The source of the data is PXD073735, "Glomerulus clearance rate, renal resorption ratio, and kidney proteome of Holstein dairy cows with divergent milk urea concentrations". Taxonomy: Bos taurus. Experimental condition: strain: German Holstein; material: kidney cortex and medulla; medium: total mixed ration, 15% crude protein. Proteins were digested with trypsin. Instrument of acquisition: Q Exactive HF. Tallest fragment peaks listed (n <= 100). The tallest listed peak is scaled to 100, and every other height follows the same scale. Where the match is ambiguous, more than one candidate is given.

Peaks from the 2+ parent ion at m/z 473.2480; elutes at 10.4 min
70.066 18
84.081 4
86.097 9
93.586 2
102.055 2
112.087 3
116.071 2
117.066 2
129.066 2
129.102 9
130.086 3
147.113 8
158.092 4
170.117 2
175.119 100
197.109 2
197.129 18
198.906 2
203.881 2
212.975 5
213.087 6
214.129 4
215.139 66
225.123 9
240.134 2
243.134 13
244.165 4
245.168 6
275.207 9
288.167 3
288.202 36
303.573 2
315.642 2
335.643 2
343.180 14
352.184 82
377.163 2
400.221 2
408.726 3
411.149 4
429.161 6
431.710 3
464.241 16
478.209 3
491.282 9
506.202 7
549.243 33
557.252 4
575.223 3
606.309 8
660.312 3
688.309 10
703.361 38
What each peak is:
147.113,y_1 +K
275.207,y_2 +K
491.282,y_4 +SE
606.309,y_5 +D
703.361,y_6 +P
352.184,y_6(2+)
408.726,y_7(2+) +L
243.134,b_2 +EL
129.102,y_1-H2O
130.086,y_1-NH3
343.180,y_6-H2O(2+)
225.123,b_2-H2O
102.055,a_1
215.139,a_2
464.241,parent-H2O(2+)
213.087,internal PD
429.161,internal PDSE
557.252,internal PDSEK
70.066,Imm-P
84.081,Imm-K-NH3
86.097,Imm-L/I
Best match: ELPDSEKK
ID confidence: 0.98
Modifications: none
Monoisotopic mass: 944.4815 Da
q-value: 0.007
Taxon: Bos taurus
Precursor neutral mass: 944.481 Da